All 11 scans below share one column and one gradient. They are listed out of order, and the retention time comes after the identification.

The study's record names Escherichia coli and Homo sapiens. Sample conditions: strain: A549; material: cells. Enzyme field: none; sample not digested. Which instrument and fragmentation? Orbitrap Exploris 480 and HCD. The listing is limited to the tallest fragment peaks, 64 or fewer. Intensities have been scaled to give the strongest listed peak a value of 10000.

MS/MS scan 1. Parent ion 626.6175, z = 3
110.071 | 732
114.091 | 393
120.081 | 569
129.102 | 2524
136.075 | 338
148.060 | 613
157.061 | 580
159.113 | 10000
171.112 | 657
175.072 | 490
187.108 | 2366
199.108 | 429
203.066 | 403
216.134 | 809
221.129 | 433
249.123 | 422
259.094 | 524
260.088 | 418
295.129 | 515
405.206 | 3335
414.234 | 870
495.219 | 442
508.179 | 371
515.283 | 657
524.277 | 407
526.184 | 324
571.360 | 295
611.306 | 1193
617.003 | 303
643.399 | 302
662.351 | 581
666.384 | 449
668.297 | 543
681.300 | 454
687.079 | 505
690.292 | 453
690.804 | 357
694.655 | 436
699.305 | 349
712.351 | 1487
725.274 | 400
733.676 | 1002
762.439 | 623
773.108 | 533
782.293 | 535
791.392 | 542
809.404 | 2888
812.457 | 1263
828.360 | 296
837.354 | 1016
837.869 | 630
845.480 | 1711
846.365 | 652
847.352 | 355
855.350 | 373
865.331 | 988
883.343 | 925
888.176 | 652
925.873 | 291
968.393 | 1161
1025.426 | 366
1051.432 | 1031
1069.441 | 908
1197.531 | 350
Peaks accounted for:
ion	m/z
y1 +E	148.060
y2 +F	295.129
y5 +SKT	611.306
y6 +T	712.351
y7 +P	809.404
y7++	405.206
y11	1197.531
y15++	846.365
b2 +SV	187.108
b9	968.393
b10 +T	1069.441
y7-H2O	791.392
b10-H2O	1051.432
a2	159.113
internal TP-CO	171.112
internal TP	199.108
internal SK	216.134
internal TF-CO	221.129
internal TF	249.123
internal EE	259.094
internal PTSK	414.234
internal EEVH	495.219
internal PTSKT	515.283
internal PTSKTF	662.351
H immonium	110.071
F immonium	120.081
Sequence: SVEEVHDDGTPTSKTFE
Certainty: secure, 99%
RT (min): 32.0

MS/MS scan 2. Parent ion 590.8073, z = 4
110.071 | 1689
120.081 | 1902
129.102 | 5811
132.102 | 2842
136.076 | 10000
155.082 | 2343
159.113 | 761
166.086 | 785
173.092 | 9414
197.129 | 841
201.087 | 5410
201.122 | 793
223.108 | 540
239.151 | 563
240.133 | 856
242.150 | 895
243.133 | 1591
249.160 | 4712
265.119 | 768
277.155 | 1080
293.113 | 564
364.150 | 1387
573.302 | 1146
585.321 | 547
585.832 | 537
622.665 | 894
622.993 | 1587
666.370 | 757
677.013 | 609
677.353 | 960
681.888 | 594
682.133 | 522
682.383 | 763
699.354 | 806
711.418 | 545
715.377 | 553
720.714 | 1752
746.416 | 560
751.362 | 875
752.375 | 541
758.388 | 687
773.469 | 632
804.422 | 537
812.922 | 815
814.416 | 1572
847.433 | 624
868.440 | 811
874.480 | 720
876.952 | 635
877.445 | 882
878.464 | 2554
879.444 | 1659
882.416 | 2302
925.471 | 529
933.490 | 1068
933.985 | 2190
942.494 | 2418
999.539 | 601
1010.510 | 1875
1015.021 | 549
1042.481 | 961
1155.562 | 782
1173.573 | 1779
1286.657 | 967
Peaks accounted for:
ion	m/z
y1 +L	132.102
y7	882.416
y8 +K	1010.510
y9 +Y	1173.573
y10 +L	1286.657
y13++ +NVQ	814.416
y14++ +K	878.464
y15++ +Q	942.494
y17+++ +YI	720.714
b2 +AE	201.087
b3 +Y	364.150
b7	847.433
y2-H2O	243.133
y9-H2O	1155.562
y11-NH3++	699.354
y15-H2O++	933.490
y15-NH3++	933.985
b6-H2O	715.377
b10-H2O++	585.321
a2	173.092
internal IQ	242.150
internal YI-CO	249.160
internal EY-CO	265.119
internal YI	277.155
internal EY	293.113
Y immonium	136.076
Sequence: AEYIQKNVQLYKMRNGYEL
Certainty: secure, 99%
RT (min): 51.9

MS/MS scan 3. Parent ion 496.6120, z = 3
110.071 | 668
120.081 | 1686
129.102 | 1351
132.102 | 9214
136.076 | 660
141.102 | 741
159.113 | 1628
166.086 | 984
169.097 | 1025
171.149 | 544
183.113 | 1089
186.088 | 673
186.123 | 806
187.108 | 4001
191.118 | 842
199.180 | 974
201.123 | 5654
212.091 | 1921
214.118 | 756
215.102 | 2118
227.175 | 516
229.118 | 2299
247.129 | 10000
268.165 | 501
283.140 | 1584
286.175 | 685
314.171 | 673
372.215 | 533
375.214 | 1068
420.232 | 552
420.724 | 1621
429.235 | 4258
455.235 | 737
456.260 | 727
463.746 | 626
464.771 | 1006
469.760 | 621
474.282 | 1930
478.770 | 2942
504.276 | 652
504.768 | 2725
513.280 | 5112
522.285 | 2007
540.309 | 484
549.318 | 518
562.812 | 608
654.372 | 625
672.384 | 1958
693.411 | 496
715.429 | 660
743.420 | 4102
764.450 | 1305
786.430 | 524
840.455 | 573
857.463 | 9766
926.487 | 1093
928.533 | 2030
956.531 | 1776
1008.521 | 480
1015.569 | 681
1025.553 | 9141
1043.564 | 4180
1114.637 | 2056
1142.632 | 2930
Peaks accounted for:
ion	m/z
y1 +L	132.102
y2 +D	247.129
b3 +AFR	375.214
b4 +V	474.282
b6 +PT	672.384
b7 +A	743.420
b7++	372.215
b8 +N	857.463
b8++	429.235
b9 +V	956.531
b9++	478.770
b10 +S	1043.564
b10++	522.285
b11 +V	1142.632
y2-H2O	229.118
b6-H2O	654.372
b8-H2O++	420.232
b8-NH3++	420.724
b9-H2O++	469.760
b10-H2O	1025.553
b10-H2O++	513.280
b11-H2O++	562.812
a2	191.118
a7	715.429
a9	928.533
a10	1015.569
a11	1114.637
internal VS-CO	159.113
internal VS-H2O	169.097
internal AN	186.088
internal NV-CO	186.123
internal VS	187.108
internal NV	214.118
internal VD	215.102
internal VSV-H2O	268.165
internal VSV	286.175
internal VVD	314.171
F immonium	120.081
Sequence: AFRVPTANVSVVDL
Certainty: secure, 99%
RT (min): 71.5

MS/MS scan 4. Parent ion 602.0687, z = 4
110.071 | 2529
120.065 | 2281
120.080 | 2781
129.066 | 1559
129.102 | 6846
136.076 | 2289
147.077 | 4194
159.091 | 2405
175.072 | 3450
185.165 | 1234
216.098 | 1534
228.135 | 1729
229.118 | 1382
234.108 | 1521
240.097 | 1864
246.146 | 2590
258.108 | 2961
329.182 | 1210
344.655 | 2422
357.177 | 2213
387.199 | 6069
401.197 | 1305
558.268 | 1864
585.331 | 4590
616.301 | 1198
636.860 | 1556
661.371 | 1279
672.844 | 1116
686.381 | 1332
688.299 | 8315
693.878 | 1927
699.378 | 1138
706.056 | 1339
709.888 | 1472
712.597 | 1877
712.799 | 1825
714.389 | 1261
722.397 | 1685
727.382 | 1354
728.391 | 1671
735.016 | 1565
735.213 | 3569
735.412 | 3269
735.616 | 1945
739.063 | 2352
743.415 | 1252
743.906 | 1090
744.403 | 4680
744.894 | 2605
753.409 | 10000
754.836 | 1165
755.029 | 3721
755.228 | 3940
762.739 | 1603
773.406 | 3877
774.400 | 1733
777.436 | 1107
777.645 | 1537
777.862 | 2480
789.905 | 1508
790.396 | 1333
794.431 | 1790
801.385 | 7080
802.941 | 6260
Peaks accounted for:
ion	m/z
y1 +T	120.065
y2 +N	234.108
y5 +KLW	661.371
y12++	709.888
y13++ +S	753.409
y14++ +V	802.941
y18+++	706.056
y19+++ +D	744.403
y20+++ +S	773.406
b2 +SS	175.072
b6	688.299
b6++	344.655
b7 +I	801.385
b7++	401.197
b20+++	762.739
y2-H2O	216.098
y13-NH3++	744.894
y14-NH3++	794.431
a2	147.077
W immonium	159.091
Sequence: SSDNRQIVSGSRDKTIKLWNT
Certainty: secure, 99%
RT (min): 41.7

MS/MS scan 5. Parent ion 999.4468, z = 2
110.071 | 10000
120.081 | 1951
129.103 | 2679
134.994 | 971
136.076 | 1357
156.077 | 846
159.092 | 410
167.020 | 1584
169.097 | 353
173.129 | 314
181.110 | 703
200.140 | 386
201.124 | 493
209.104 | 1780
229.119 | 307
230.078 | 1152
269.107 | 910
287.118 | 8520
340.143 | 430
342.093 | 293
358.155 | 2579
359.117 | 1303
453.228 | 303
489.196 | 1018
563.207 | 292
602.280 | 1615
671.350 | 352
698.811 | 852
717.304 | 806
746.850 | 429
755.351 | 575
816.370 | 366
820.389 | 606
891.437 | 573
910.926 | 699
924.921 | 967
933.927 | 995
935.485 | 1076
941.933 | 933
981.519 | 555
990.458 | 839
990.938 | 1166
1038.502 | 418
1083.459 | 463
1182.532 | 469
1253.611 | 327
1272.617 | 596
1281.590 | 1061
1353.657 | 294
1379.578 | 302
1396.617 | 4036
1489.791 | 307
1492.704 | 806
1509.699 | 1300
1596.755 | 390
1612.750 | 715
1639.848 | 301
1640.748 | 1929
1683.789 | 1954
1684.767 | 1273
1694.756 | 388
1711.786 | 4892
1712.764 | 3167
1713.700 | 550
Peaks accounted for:
ion	m/z
y2 +HM	287.118
y3 +A	358.155
y4 +M	489.196
y5 +L	602.280
y6 +D	717.304
y7 +V	816.370
y11	1272.617
y13 +GY	1492.704
y13++	746.850
y14++ +F	820.389
y16++ +NE	941.933
b2 +DN	230.078
b3 +E	359.117
b5 +FG	563.207
b9	1083.459
b10 +V	1182.532
b11 +V	1281.590
b12 +D	1396.617
b12++	698.811
b13 +L	1509.699
b13++	755.351
b14 +M	1640.748
b15 +A	1711.786
b16++ +H	924.921
y2-H2O	269.107
y3-H2O	340.143
b3-NH3	342.093
b12-NH3	1379.578
b15-NH3	1694.756
a14	1612.750
a15	1683.789
precursor-NH3++	990.938
internal AH-CO	181.110
internal DL-CO	201.124
internal AH	209.104
internal DL	229.119
internal LMAH	453.228
H immonium	110.071
F immonium	120.081
Y immonium	136.076
Sequence: DNEFGYSNRVVDLMAHM
Certainty: secure, 99%
RT (min): 78.6

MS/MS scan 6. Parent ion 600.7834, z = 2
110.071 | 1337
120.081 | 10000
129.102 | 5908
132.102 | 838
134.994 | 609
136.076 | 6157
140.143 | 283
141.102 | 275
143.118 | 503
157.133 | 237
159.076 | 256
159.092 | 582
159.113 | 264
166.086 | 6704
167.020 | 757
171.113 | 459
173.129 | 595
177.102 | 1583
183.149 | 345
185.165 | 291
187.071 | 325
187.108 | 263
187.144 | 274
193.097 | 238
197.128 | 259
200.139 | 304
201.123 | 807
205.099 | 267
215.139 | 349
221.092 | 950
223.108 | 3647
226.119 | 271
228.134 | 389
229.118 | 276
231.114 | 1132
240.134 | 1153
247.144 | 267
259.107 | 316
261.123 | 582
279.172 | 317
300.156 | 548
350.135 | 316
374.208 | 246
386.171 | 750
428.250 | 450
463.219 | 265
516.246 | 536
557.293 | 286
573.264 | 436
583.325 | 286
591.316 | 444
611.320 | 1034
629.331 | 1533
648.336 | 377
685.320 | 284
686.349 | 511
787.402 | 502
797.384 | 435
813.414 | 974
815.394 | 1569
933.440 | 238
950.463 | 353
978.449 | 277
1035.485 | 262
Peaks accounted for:
ion	m/z
y1 +F	166.086
y2 +G	223.108
y3 +Y	386.171
y6 +LGE	685.320
y7 +K	813.414
b2 +[Gln->pyro-Glu]-QF	259.107
b4 +EK	516.246
b5 +L	629.331
b6 +G	686.349
b7 +E	815.394
b8 +Y	978.449
b9 +G	1035.485
y2-H2O	205.099
y8-NH3++	463.219
b5-H2O	611.320
b7-H2O	797.384
a2	231.114
a7	787.402
a8	950.463
internal LG-CO	143.118
internal GE-CO	159.076
internal LG	171.113
internal GE	187.071
internal YG-CO	193.097
internal YG	221.092
internal LGE	300.156
internal GEY	350.135
internal EKLG	428.250
F immonium	120.081
Y immonium	136.076
Sequence: [Gln->pyro-Glu]-QFEKLGEYGF
Certainty: secure, 99%
RT (min): 81.3

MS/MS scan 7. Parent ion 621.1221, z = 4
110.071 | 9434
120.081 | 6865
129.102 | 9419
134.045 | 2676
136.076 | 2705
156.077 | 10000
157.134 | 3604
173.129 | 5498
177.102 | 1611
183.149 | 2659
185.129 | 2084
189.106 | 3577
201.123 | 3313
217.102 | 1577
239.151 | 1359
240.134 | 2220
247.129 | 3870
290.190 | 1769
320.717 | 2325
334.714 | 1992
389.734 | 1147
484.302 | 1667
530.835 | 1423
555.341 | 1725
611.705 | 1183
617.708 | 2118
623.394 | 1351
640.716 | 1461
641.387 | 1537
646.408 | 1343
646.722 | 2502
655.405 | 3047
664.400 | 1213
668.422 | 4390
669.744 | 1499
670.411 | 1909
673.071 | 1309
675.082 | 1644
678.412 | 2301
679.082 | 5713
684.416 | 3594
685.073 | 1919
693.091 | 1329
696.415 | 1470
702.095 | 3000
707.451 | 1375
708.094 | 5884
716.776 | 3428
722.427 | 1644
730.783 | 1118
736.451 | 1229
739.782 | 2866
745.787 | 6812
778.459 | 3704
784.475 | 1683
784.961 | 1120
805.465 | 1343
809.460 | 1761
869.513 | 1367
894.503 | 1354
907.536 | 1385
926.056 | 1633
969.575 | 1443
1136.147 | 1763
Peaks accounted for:
ion	m/z
y1 +D	134.045
y2 +I	247.129
y16++	907.536
b5	484.302
b7 +LA	668.422
b7++	334.714
b15++	805.465
b16++ +K	869.513
b17++ +L	926.056
b17+++	617.708
b18+++ +I	655.405
b19+++ +A	679.082
b20+++ +L	716.776
b21+++ +S	745.787
b6-H2O++	290.190
F immonium	120.081
Sequence: GRAAKLAPEFAKRNVKLIALSID
Certainty: secure, 99%
RT (min): 54.4

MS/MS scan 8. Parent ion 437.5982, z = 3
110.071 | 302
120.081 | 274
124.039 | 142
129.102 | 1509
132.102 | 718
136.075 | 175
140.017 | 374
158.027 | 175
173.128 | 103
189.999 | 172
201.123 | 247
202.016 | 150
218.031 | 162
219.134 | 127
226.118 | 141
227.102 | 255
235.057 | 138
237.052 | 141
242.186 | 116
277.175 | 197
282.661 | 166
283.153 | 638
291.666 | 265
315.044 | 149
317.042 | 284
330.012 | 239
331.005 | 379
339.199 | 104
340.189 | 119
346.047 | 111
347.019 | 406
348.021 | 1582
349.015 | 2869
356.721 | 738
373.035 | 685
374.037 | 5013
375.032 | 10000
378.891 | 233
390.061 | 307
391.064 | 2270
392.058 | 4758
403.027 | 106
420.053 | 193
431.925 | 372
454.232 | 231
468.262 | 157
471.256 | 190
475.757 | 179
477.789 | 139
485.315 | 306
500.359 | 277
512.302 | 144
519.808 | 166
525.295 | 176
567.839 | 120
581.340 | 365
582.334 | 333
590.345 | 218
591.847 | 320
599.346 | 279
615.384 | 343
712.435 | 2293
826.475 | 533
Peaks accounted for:
ion	m/z
y1 +I	132.102
y4 +RVL	500.359
y5 +D	615.384
y6 +P	712.435
y6++	356.721
y7 +N	826.475
y8++ +K	477.789
y10++ +DL	591.847
b4	485.315
b5 +N	599.346
b10++	590.345
b2-H2O	226.118
b2-NH3	227.102
b3-H2O	339.199
b3-NH3	340.189
b5-H2O	581.340
b5-NH3++	291.666
b8-NH3++	475.757
b9-NH3++	525.295
precursor-NH3+++	431.925
Sequence: KDLKNPDRVLI
Certainty: secure, 99%
RT (min): 35.3

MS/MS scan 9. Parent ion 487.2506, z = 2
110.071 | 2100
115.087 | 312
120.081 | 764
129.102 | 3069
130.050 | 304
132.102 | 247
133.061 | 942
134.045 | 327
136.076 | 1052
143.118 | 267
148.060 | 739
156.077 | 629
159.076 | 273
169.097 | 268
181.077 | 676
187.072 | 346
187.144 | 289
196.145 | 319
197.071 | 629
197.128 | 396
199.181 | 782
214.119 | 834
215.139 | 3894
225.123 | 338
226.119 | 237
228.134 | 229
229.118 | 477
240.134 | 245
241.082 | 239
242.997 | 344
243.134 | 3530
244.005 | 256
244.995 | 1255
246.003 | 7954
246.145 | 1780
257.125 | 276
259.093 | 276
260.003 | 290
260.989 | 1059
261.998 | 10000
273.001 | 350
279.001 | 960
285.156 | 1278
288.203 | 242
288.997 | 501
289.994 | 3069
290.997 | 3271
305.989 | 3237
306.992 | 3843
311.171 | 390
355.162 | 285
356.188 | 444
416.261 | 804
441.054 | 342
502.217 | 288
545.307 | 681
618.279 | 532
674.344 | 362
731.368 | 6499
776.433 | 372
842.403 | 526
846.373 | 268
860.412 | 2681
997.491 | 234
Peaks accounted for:
ion	m/z
y1 +L	132.102
y2 +R	288.203
y3 +Q	416.261
y4 +E	545.307
y5 +E	674.344
y6 +G	731.368
y7 +E	860.412
b2 +LE	243.134
b7	842.403
b2-H2O	225.123
a2	215.139
Sequence: LEGEEQRL
Certainty: secure, 99%
RT (min): 26.8

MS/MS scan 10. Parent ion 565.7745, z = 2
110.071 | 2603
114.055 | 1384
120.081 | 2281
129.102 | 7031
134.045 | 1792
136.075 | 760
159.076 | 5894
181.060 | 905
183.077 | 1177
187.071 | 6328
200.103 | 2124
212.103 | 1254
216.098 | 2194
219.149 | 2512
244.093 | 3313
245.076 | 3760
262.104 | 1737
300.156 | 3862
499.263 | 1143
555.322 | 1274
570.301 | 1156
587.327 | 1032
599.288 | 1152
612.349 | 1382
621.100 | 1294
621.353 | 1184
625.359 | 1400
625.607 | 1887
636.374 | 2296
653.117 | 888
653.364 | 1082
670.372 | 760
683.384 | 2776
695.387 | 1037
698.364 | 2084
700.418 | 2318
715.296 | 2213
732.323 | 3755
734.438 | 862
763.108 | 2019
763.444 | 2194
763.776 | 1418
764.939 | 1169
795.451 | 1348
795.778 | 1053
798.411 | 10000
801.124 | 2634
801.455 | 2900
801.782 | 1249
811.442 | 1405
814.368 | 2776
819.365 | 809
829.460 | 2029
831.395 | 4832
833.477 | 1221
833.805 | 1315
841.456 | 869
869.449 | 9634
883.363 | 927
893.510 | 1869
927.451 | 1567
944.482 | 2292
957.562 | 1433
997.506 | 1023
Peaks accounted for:
ion	m/z
y1 +D	134.045
y2 +Q	262.104
y6	732.323
y7 +V	831.395
y8 +L	944.482
b2 +DA	187.071
b3 +L	300.156
b5 +VR	555.322
b6 +Q	683.384
b7 +D	798.411
b8 +A	869.449
b9 +Q	997.506
b9++	499.263
y2-H2O	244.093
y2-NH3	245.076
y6-NH3	715.296
y7-NH3	814.368
y8-NH3	927.451
a2	159.076
a8	841.456
internal AQ	200.103
Sequence: DALVRQDAQD
Certainty: secure, 99%
RT (min): 21.5

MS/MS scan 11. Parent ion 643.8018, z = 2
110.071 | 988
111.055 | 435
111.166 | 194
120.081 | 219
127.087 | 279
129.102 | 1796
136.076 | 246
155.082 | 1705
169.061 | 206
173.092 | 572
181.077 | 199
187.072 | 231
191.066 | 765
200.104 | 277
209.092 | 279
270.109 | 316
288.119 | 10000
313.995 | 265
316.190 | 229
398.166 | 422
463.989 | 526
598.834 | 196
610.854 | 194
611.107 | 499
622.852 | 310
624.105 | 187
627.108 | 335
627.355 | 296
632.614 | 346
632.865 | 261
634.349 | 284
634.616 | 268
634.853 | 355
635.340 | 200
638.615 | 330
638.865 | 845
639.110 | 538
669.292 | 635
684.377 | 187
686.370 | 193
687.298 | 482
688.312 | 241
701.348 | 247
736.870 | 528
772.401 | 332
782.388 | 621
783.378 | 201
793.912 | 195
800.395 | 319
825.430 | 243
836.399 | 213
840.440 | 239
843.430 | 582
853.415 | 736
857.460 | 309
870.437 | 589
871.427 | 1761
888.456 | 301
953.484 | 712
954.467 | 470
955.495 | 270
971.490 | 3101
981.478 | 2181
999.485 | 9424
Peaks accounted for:
ion	m/z
y2 +GD	191.066
y3 +P	288.119
y9	971.490
b2 +EG	187.072
b7	800.395
b8 +A	871.427
b9 +Q	999.485
y3-H2O	270.109
y4-H2O	398.166
y9-H2O	953.484
y9-NH3	954.467
b2-H2O	169.061
b6-H2O	669.292
b8-H2O	853.415
b9-H2O	981.478
a8	843.430
internal PG-CO	127.087
internal PG	155.082
internal AQ	200.104
Sequence: EGENTRIAQPGD
Certainty: secure, 99%
RT (min): 21.6